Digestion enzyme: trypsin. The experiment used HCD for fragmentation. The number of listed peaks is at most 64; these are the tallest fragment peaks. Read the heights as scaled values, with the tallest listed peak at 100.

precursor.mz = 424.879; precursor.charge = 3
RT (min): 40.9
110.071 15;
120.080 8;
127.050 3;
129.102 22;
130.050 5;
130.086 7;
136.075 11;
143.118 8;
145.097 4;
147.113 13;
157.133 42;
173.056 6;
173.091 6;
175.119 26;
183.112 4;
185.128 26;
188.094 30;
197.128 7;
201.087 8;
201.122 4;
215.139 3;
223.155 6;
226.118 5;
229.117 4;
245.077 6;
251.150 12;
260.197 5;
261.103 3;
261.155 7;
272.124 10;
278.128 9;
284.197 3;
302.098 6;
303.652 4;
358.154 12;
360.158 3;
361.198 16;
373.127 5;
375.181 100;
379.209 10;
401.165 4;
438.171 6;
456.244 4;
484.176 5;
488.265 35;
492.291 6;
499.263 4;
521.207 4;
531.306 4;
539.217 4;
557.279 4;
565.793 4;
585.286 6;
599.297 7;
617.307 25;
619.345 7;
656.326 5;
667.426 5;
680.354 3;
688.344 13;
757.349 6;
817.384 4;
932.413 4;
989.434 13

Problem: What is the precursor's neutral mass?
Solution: (m/z − 1.00728) × 3 = 1271.615 Da.

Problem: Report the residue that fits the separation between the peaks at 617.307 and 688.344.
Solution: Between the peaks lies a gap of 71.037, matching alanine (A), for which the residue mass is 71.037.

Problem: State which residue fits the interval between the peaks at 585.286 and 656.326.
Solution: Measured gap 71.040 versus residue mass 71.037: a match to alanine (A).

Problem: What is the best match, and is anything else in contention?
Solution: ALVGDEAELPCR (0.99)

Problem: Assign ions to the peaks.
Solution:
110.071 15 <unknown>;
120.080 8 <unknown>;
127.050 3 <unknown>;
129.102 22 <unknown>;
130.050 5 <unknown>;
130.086 7 <unknown>;
136.075 11 <unknown>;
143.118 8 <unknown>;
145.097 4 <unknown>;
147.113 13 <unknown>;
157.133 42 <a2>;
173.056 6 <internal GD>;
173.091 6 <internal EA-28>;
175.119 26 <y1>;
183.112 4 <unknown>;
185.128 26 <b2>;
188.094 30 <y3(2+)>;
197.128 7 <unknown>;
201.087 8 <internal EA>;
201.122 4 <unknown>;
215.139 3 <unknown>;
223.155 6 <unknown>;
226.118 5 <unknown>;
229.117 4 <unknown>;
245.077 6 <internal DE>;
251.150 12 <unknown>;
260.197 5 <unknown>;
261.103 3 <y2-17>;
261.155 7 <unknown>;
272.124 10 <internal VGD>;
278.128 9 <y2>;
284.197 3 <b3>;
302.098 6 <internal GDE>;
303.652 4 <unknown>;
358.154 12 <y3-17>;
360.158 3 <unknown>;
361.198 16 <unknown>;
373.127 5 <unknown>;
375.181 100 <y3>;
379.209 10 <unknown>;
401.165 4 <internal VGDE>;
438.171 6 <unknown>;
456.244 4 <b5>;
484.176 5 <unknown>;
488.265 35 <y4>;
492.291 6 <unknown>;
499.263 4 <unknown>;
521.207 4 <unknown>;
531.306 4 <unknown>;
539.217 4 <unknown>;
557.279 4 <unknown>;
565.793 4 <unknown>;
585.286 6 <b6>;
599.297 7 <y5-18>;
617.307 25 <y5>;
619.345 7 <unknown>;
656.326 5 <b7>;
667.426 5 <unknown>;
680.354 3 <unknown>;
688.344 13 <y6>;
757.349 6 <unknown>;
817.384 4 <y7>;
932.413 4 <y8>;
989.434 13 <y9>

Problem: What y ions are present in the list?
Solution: y1, y2, y3, y4, y5, y6, y7, y8 and y9.

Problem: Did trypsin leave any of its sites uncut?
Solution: No missed sites.